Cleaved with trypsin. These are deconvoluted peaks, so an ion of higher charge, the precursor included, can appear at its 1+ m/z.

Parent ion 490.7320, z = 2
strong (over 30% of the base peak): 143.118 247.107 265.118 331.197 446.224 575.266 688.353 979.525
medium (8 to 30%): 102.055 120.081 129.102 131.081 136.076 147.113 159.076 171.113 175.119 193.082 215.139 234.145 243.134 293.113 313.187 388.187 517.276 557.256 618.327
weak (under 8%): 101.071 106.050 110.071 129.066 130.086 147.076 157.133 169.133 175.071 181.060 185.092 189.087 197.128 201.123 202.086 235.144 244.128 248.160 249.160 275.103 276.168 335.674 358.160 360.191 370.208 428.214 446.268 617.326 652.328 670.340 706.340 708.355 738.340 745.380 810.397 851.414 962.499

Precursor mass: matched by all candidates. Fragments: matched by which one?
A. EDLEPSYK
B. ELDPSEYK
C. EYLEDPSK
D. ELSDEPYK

Answer C: EYLEDPSK.

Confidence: confident
Matched peaks: 147.113 -> y1 +K | 234.145 -> y2 +S | 331.197 -> y3 +P | 446.224 -> y4 +D | 575.266 -> y5 +E | 688.353 -> y6 +L | 851.414 -> y7 +Y | 293.113 -> b2 +EY | 129.102 -> y1-H2O | 130.086 -> y1-NH3 | 313.187 -> y3-H2O | 428.214 -> y4-H2O | 557.256 -> y5-H2O | 670.340 -> y6-H2O | 335.674 -> y6-H2O²⁺ | 275.103 -> b2-H2O | 388.187 -> b3-H2O | 102.055 -> a1 | 265.118 -> a2 | 185.092 -> int(PS) | 215.139 -> int(LE-CO) | 243.134 -> int(LE) | 358.160 -> int(LED) | 136.076 -> imm(Y)